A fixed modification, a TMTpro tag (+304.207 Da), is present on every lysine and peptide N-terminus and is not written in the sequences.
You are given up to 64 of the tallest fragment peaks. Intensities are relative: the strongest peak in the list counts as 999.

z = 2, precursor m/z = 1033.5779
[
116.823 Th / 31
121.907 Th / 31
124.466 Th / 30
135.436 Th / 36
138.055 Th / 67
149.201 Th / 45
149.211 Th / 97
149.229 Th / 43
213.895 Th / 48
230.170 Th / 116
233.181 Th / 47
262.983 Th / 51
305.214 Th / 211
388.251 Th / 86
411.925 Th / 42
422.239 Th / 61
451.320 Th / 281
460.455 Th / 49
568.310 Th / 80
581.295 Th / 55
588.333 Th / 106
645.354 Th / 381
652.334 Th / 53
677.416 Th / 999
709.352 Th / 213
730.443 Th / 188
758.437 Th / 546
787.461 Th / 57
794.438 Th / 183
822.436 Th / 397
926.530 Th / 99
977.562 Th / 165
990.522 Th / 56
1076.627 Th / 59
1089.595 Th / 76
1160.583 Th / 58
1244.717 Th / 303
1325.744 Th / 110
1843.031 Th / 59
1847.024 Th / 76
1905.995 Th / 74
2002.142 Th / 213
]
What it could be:
- M[Oxidation]EAGIPAVTAQPEK (prob. 99%)
Modifications: oxidation on M1
Calculated mass: 2065.1375 Da
Intensity explained: 74%
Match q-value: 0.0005
Source protein: Secretory phospholipase A2 receptor (Pla2r1, Q62028)
Residues: 1378-1391
Organism: Mus musculus
Residues the ladder does not order: M1-E2, P6-A7, T9-Q11, P12-E13
Assignments: [(305.214, "intact tag"), (451.320, "y1"), (568.310, "PAVTAQ internal"), (581.295, "b2"), (588.333, "b3-CH4SO"), (645.354, "b4-CH4SO"), (652.334, "b3"), (677.416, "y3"), (709.352, "b4"), (758.437, "b5-CH4SO"), (787.461, "y4-H2O"), (794.438, "a5"), (822.436, "b5"), (926.530, "b7-CH4SO"), (977.562, "y6"), (990.522, "b7"), (1076.627, "y7"), (1089.595, "b8"), (1244.717, "y9"), (1325.744, "b11-CH4SO")]

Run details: The origin of the sample is Mus musculus. Sample conditions: strain: C57BL/6J; genotype: wild type; mixed in run: ages 6, 15, 24 and 30 months. Protease: trypsin. Instrument: Orbitrap Fusion Lumos.